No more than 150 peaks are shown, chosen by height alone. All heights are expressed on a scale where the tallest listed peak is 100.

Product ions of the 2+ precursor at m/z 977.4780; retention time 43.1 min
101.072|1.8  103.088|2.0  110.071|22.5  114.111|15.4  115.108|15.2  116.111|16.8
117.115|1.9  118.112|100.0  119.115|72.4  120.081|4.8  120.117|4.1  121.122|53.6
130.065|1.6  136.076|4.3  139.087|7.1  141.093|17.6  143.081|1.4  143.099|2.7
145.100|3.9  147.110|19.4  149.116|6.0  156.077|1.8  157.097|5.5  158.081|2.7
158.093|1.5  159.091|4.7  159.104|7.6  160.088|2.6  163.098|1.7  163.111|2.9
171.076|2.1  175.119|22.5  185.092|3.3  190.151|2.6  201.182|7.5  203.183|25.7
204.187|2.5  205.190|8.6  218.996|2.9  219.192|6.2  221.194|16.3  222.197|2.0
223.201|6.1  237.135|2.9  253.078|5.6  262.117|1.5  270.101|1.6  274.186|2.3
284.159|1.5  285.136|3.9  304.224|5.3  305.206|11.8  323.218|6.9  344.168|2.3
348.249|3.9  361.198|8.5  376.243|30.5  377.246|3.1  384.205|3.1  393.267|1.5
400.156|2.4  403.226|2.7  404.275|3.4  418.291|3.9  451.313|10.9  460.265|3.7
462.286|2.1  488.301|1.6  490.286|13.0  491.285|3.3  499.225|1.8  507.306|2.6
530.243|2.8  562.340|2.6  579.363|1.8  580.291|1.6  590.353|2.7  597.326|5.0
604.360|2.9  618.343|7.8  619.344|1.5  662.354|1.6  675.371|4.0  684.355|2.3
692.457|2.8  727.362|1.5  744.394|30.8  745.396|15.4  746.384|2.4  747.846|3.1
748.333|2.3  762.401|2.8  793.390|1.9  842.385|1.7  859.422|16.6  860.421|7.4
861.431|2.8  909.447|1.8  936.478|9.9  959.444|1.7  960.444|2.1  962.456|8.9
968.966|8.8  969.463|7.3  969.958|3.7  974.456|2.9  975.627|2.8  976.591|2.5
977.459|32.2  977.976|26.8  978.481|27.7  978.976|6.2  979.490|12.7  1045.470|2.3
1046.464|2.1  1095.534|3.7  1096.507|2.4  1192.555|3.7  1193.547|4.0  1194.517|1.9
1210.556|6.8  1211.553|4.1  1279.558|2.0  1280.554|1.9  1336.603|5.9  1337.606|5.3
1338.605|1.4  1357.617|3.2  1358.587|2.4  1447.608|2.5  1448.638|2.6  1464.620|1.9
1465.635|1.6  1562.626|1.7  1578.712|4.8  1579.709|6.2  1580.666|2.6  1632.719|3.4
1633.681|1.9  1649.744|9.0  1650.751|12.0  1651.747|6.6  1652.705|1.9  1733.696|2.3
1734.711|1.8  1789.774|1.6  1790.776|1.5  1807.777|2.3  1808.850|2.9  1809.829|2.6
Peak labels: 175.119 = y1 +R | 361.198 = y2 +W | 460.265 = y3 +V | 597.326 = y4 +H | 744.394 = y5 +F | 859.422 = y6 +D | 974.456 = y7 +D | 1045.470 = y8 +A | 1192.555 = y9 +F | 1279.558 = y10 +S | 1336.603 = y11 +G | 1578.712 = y13 +NQ | 376.243 = b1 +(+304.21)-A | 490.286 = b2 +N | 618.343 = b3 +Q | 675.371 = b4 +G | 762.401 = b5 +S | 1095.534 = b8 +FAD | 1210.556 = b9 +D | 1357.617 = b10 +F | 747.846 = b11(2+) +H | 158.093 = y1-NH3 | 344.168 = y2-NH3 | 580.291 = y4-NH3 | 727.362 = y5-NH3 | 842.385 = y6-NH3 | 1447.608 = y12-NH3 | 1193.547 = b9-NH3 | 348.249 = a1 | 590.353 = a3 | 968.966 = p-NH3(2+) | 384.205 = FHV internal | 499.225 = DFHV internal | 101.072 = Imm-Q | 110.071 = Imm-H | 159.091 = Imm-W | 114.111 = tag reporter | 115.108 = tag reporter | 116.111 = tag reporter | 117.115 = tag reporter | 118.112 = tag reporter | 119.115 = tag reporter | 120.117 = tag reporter | 121.122 = tag reporter | 377.246 = b1 13C | 491.285 = b2 13C | 619.344 = b3 13C | 745.396 = y5 13C | 860.421 = y6 13C | 861.431 = y6 13C2 | 969.463 = p-NH3(2+) 13C | 969.958 = p-NH3(2+) 13C2 | 1046.464 = y8 13C | 1211.553 = b9 13C | 1280.554 = y10 13C | 1337.606 = y11 13C | 1338.605 = y11 13C2 | 1579.709 = y13 13C
Possible identities:
* (+304.21)-ANQGSFADDFHVWR: 99%
Mass error: -1.1 ppm; Share of listed intensity explained: 55%; Bonds covered: 13 of 13; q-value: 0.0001; Measured neutral mass: 1952.941 Da; Termini: one end was not made by the enzyme; Order not shown by the fragments: none

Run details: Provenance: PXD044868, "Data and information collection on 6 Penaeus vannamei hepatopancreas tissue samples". The specimen is from Penaeus vannamei. Sample conditions: material: hepatopancreas; treatment: white spot syndrome virus infection; time: 12 h post infection. Proteins were proteolysed with trypsin. The spectra were recorded on Q Exactive HF.